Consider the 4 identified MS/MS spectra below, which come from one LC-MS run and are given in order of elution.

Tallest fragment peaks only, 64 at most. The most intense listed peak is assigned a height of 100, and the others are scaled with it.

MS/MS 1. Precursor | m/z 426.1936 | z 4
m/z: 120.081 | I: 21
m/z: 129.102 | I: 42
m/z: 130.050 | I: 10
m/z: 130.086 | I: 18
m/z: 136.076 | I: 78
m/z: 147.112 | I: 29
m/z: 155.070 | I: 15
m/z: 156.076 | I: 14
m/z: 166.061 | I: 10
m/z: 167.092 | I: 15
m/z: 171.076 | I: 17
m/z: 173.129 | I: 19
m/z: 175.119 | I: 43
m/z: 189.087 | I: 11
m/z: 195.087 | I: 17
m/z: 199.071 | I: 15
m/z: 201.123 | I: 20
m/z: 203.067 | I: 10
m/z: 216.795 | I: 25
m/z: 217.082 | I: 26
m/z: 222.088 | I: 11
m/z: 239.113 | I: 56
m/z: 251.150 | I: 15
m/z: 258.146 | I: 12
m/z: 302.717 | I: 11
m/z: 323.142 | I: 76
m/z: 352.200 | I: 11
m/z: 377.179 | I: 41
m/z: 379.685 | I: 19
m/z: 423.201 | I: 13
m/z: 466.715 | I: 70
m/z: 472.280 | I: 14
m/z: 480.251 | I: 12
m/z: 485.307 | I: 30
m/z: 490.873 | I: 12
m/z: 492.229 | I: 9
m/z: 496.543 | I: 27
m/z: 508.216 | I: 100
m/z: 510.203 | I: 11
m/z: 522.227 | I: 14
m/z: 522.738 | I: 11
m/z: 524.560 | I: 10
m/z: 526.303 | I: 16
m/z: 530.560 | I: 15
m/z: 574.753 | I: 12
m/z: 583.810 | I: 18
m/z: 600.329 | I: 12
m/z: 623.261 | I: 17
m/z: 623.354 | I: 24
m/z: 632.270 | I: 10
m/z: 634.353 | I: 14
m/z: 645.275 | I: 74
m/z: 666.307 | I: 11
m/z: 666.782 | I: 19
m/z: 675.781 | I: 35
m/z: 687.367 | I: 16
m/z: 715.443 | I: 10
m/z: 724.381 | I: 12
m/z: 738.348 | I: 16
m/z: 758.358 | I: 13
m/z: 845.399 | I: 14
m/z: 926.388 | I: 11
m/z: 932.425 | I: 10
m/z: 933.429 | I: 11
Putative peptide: LTHSDSESSLHMSDR
Confidence: near certain, 99%
Other possibilities: n/a
Cleavages seen: 11 of 14 | Peptide ends: one end was not made by the enzyme
Peak identities:
| m/z | ion |
|---|---|
| 175.119 | y1 |
| 377.179 | y3 |
| 508.216 | y4 |
| 645.275 | y5 |
| 323.142 | y5 2+ |
| 758.358 | y6 |
| 379.685 | y6 2+ |
| 845.399 | y7 |
| 423.201 | y7 2+ |
| 932.425 | y8 |
| 466.715 | y8 2+ |
| 574.753 | y10 2+ |
| 632.270 | y11 2+ |
| 675.781 | y12 2+ |
| 496.543 | y13 3+ |
| 352.200 | b3 |
| 522.227 | y9-H2O 2+ |
| 666.782 | y12-H2O 2+ |
| 926.388 | b9-H2O |
| 173.129 | internal SL-CO |
| 189.087 | internal SE-CO |
| 199.071 | internal SE-H2O |
| 201.123 | internal SL |
| 203.067 | internal SD |
| 217.082 | internal SE |
| 239.113 | internal TH |
| 251.150 | internal LH |
| 522.738 | y9-H2O 2+ isotope |
| 933.429 | y8 isotope |

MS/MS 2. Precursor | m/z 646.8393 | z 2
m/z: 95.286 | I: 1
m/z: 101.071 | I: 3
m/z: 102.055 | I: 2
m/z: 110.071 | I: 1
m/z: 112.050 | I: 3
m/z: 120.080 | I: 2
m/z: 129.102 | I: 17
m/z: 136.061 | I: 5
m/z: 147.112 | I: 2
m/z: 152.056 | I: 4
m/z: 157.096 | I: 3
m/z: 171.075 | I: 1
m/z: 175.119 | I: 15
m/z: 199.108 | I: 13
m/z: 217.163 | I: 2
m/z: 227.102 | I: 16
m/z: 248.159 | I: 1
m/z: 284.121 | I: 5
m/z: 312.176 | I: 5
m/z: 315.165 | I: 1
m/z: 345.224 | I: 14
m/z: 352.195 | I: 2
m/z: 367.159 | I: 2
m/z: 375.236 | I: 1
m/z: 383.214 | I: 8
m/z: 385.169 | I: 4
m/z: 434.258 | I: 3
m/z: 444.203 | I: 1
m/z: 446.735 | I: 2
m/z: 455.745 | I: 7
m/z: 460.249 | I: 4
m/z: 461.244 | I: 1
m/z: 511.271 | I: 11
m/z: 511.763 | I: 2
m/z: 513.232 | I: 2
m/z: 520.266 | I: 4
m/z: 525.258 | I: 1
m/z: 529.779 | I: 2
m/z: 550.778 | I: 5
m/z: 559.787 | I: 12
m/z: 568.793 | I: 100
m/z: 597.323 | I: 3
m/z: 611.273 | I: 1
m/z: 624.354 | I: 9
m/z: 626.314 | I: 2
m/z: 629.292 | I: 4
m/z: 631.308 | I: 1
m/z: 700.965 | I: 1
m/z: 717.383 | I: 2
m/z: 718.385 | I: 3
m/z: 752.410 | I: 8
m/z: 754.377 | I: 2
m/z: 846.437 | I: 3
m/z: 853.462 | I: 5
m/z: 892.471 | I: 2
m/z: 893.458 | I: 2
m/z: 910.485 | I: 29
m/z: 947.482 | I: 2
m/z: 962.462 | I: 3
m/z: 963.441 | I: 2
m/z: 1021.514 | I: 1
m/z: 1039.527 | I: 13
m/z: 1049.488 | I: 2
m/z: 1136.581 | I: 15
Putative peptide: GVPEGTQLQAHR
Confidence: near certain, 99%
Other possibilities: n/a
Cleavages seen: 10 of 11 | Peptide ends: one end was not made by the enzyme
Peak identities:
| m/z | ion |
|---|---|
| 175.119 | y1 |
| 312.176 | y2 |
| 383.214 | y3 |
| 511.271 | y4 |
| 624.354 | y5 |
| 752.410 | y6 |
| 853.462 | y7 |
| 455.745 | y8 2+ |
| 1039.527 | y9 |
| 520.266 | y9 2+ |
| 1136.581 | y10 |
| 568.793 | y10 2+ |
| 157.096 | b2 |
| 559.787 | b11 2+ |
| 446.735 | y8-H2O 2+ |
| 1021.514 | y9-H2O |
| 511.763 | y9-NH3 2+ |
| 550.778 | b11-H2O 2+ |
| 129.102 | a2 |
| 199.108 | internal PE-CO |
| 227.102 | internal PE |
| 284.121 | internal PEG |
| 385.169 | internal PEGT |
| 513.232 | internal PEGTQ |
| 626.314 | internal PEGTQL |
| 101.071 | imm(Q) |
| 102.055 | imm(E) |
| 110.071 | imm(H) |

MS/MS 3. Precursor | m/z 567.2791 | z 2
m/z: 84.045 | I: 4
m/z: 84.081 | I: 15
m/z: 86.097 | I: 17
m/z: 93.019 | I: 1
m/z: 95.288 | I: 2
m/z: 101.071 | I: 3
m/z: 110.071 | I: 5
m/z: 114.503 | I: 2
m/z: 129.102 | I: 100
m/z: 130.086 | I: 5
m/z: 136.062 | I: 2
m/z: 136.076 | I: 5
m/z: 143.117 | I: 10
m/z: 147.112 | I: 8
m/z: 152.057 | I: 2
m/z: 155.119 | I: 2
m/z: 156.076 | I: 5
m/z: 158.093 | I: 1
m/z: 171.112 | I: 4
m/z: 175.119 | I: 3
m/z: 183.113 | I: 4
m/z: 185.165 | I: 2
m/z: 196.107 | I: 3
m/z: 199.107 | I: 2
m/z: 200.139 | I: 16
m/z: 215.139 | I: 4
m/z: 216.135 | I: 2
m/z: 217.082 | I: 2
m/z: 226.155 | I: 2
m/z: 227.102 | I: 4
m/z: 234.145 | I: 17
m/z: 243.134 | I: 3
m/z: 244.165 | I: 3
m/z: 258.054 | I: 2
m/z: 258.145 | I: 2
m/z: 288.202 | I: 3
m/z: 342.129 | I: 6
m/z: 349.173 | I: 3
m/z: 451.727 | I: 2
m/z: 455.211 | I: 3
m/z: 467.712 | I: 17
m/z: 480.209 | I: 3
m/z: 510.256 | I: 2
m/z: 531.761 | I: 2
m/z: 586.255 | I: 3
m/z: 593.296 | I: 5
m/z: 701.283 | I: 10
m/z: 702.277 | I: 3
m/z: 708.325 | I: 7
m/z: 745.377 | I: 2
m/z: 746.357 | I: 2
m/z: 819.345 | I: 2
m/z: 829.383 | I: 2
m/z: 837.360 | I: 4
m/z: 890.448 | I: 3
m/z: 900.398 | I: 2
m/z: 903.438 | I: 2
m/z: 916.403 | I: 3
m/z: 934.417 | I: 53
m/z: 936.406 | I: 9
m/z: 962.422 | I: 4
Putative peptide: AKPEDLMDSK
Confidence: near certain, 99%
Other possibilities: n/a
Cleavages seen: 9 of 9 | Peptide ends: one end was not made by the enzyme
Peak identities:
| m/z | ion |
|---|---|
| 147.112 | y1 |
| 234.145 | y2 |
| 349.173 | y3 |
| 480.209 | y4 |
| 593.296 | y5 |
| 708.325 | y6 |
| 837.360 | y7 |
| 934.417 | y8 |
| 467.712 | y8 2+ |
| 531.761 | y9 2+ |
| 200.139 | b2 |
| 900.398 | b8 |
| 129.102 | y1-H2O |
| 130.086 | y1-NH3 |
| 216.135 | y2-H2O |
| 819.345 | y7-H2O |
| 916.403 | y8-H2O |
| 183.113 | b2-NH3 |
| 199.107 | internal PE-CO |
| 226.155 | internal KP |
| 227.102 | internal PE |
| 342.129 | internal PED |
| 455.211 | internal PEDL |
| 586.255 | internal PEDLM |
| 701.283 | internal PEDLMD |
| 84.045 | imm(E-H2O) |
| 84.081 | imm(K-NH3) |
| 86.097 | imm(L/I) |
| 702.277 | internal PEDLMD isotope |

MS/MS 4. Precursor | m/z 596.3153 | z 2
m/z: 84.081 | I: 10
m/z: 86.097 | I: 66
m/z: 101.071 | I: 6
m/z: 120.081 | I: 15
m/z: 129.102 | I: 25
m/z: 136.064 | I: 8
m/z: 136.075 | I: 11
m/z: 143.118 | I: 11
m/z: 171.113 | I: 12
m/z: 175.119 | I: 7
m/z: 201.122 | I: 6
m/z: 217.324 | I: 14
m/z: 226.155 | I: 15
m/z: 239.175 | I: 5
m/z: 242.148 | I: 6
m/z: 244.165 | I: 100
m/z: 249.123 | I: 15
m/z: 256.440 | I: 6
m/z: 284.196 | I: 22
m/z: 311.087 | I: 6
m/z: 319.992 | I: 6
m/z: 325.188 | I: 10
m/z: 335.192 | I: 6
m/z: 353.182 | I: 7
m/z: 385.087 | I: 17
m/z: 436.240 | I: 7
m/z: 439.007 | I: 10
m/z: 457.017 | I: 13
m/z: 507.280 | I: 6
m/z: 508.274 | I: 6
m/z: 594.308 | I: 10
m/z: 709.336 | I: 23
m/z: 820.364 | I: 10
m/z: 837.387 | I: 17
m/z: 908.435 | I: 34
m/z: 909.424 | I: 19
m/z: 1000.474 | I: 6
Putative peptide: LGLAQDSATSTK
Confidence: near certain, 99%
Other possibilities: n/a
Cleavages seen: 8 of 11 | Peptide ends: one end was not made by the enzyme
Peak identities:
| m/z | ion |
|---|---|
| 335.192 | y3 |
| 436.240 | y4 |
| 507.280 | y5 |
| 594.308 | y6 |
| 709.336 | y7 |
| 837.387 | y8 |
| 908.435 | y9 |
| 171.113 | b2 |
| 284.196 | b3 |
| 129.102 | y1-H2O |
| 820.364 | y8-NH3 |
| 143.118 | a2 |
| 242.148 | internal GLA |
| 84.081 | imm(K-NH3) |
| 86.097 | imm(L/I) |
| 101.071 | imm(Q) |
| 909.424 | y9 isotope |

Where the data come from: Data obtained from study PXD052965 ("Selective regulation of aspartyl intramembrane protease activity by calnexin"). The sample was obtained from Mus musculus. Sample conditions: material: testis; treatment: immunoprecipitation with anti-SPPL2c beads; extract: 0.5% DDM lysate, on-bead tryptic digest. Protein digestion was performed with trypsin. The mass spectrometer used for acquisition was Q Exactive HF.